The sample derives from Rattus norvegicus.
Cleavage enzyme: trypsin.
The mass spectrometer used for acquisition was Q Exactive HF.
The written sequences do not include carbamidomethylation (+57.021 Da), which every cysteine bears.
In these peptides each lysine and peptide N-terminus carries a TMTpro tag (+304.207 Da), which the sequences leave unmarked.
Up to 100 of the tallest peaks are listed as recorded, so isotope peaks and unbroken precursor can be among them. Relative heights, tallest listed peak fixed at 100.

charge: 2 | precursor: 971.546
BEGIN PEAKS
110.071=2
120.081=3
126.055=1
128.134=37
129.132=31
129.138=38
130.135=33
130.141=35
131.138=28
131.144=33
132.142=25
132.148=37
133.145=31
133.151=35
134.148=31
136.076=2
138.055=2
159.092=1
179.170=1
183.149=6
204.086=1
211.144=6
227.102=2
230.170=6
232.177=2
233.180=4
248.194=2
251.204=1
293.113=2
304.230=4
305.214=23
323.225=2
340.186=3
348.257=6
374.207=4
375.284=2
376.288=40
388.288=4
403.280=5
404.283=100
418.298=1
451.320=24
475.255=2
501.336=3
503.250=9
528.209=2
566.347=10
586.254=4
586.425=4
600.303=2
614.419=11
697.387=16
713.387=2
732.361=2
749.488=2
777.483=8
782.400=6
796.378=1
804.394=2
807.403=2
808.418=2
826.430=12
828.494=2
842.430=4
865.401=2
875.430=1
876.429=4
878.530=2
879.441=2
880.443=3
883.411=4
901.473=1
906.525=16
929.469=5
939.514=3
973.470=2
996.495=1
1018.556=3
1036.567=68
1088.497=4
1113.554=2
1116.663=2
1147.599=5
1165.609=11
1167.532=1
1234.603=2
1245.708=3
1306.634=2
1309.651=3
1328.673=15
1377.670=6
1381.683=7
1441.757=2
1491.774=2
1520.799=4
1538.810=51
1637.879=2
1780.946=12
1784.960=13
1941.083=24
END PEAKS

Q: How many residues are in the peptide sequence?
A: 11 amino acid residues.

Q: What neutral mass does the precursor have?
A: (m/z − 1.00728) × 2 = 1941.077 Da.

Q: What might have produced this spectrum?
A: VPIYEPLEMDK
Probability: 0.99
Competing matches: none

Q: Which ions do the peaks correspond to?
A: y1 451.320, y2 566.347, y3 697.387, y4 826.430, y5 939.514, y6 1036.567, y7 1165.609, y8 1328.673, y9 1441.757, y10 1538.810, b1 404.283, b2 501.336, b3 614.419, b4 777.483, b5 906.525, b7 1116.663, b8 1245.708, b10 1491.774, y4-H2O 808.418, y6-H2O 1018.556, y7-H2O 1147.599, y10-H2O 1520.799, a1 376.288, a3 586.425, a4 749.488, a5 878.530, internal PI-CO 183.149, internal PI 211.144, internal EP 227.102, internal YE 293.113, internal EPL 340.186, internal PIY 374.207, internal PIYE 503.250, internal PLEMD 586.254, internal PIYEP 600.303, internal PIYEPL 713.387, imm Y 136.076, whole tag 305.214, reporter 128.134, reporter 129.132, reporter 129.138, reporter 130.135, reporter 130.141, reporter 131.138, reporter 131.144, reporter 132.142, reporter 132.148, reporter 133.145, reporter 133.151, reporter 134.148